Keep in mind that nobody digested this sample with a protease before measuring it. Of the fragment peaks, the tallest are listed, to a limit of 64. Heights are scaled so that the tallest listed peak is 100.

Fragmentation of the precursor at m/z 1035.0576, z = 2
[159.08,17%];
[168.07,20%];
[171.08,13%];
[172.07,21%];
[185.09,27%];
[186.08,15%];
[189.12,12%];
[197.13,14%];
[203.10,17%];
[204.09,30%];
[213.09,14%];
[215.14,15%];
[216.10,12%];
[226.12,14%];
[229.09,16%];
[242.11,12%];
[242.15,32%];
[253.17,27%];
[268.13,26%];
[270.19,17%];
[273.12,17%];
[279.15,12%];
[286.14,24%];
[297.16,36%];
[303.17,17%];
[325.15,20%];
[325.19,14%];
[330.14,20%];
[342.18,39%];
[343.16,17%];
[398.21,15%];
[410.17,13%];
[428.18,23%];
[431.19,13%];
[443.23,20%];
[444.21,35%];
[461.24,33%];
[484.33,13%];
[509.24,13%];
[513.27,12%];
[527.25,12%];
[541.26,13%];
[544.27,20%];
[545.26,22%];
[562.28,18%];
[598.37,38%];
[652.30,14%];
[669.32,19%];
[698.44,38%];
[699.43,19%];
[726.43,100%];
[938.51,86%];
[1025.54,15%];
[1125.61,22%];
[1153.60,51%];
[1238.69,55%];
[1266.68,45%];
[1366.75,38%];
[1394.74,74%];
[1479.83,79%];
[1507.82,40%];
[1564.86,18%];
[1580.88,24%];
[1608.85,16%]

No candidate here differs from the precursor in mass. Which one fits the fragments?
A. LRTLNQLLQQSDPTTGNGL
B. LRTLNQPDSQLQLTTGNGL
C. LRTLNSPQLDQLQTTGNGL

LRTLNQPDSQLQLTTGNGL, candidate B.

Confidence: confident
Peak identities: {"159.08": "int TG", "172.07": "int GN", "185.09": "int PD-CO", "189.12": "y2", "197.13": "int TL-H2O", "203.10": "int TT", "213.09": "int PD", "215.14": "int TL", "216.10": "int SQ", "226.12": "int QP", "229.09": "int GNG", "242.15": "int QL", "253.17": "b2-NH3", "270.19": "b2", "273.12": "int TGN", "286.14": "y3-NH3", "303.17": "y3", "330.14": "int TGNG", "342.18": "y4-H2O", "343.16": "y4-NH3", "428.18": "int QPDS", "443.23": "y5-H2O", "444.21": "y5-NH3", "461.24": "y5", "484.33": "b4", "513.27": "b9^2", "541.26": "int PDSQL", "544.27": "y6-H2O", "545.26": "y6-NH3", "562.28": "y6", "598.37": "b5", "669.32": "int PDSQLQ", "726.43": "b6", "938.51": "b8", "1025.54": "b9", "1125.61": "a10", "1153.60": "b10", "1238.69": "a11", "1266.68": "b11", "1366.75": "a12", "1394.74": "b12", "1479.83": "a13", "1507.82": "b13", "1580.88": "a14", "1608.85": "b14"}